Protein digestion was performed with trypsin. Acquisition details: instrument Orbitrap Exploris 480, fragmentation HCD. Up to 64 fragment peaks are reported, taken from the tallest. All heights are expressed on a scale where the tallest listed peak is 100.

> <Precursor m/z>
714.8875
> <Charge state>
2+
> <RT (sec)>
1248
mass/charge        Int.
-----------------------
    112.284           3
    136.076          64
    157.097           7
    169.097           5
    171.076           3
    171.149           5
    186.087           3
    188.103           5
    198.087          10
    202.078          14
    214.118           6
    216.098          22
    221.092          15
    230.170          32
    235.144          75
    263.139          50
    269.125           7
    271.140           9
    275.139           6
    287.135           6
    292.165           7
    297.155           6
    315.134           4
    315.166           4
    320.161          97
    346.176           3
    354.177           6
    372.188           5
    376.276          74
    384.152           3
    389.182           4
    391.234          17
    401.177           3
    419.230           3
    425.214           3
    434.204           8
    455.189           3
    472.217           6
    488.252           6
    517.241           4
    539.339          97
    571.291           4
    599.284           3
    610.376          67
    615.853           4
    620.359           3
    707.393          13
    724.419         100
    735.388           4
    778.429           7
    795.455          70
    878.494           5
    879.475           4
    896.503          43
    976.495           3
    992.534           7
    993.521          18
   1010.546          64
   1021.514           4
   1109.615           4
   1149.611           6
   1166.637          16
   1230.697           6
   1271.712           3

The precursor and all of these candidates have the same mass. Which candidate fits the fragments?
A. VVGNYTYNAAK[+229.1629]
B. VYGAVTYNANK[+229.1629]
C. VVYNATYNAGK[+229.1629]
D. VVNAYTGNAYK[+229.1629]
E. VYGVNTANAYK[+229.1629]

Choice E (VYGVNTANAYK[+229.1629]).

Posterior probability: 99%
Ions assigned:
- 136.076: imm Y
- 157.097: internal-GV
- 186.087: internal-AN
- 188.103: internal-NT-CO
- 198.087: internal-NT-H2O
- 214.118: internal-VN
- 216.098: internal-NT
- 221.092: internal-YG
- 230.170: tag ion
- 235.144: a2
- 263.139: b2
- 269.125: internal-NTA-H2O
- 271.140: internal-GVN
- 287.135: internal-NTA
- 292.165: a3
- 297.155: internal-VNT-H2O
- 315.166: internal-VNT
- 320.161: b3
- 372.188: internal-GVNT
- 376.276: y1
- 391.234: a4
- 401.177: internal-NTAN
- 419.230: b4
- 434.204: internal-YGVN
- 539.339: y2
- 610.376: y3
- 707.393: y4-NH3
- 724.419: y4
- 778.429: y5-NH3
- 795.455: y5
- 878.494: y6-H2O
- 879.475: y6-NH3
- 896.503: y6
- 992.534: y7-H2O
- 993.521: y7-NH3
- 1010.546: y7
- 1109.615: y8
- 1149.611: y9-NH3
- 1166.637: y9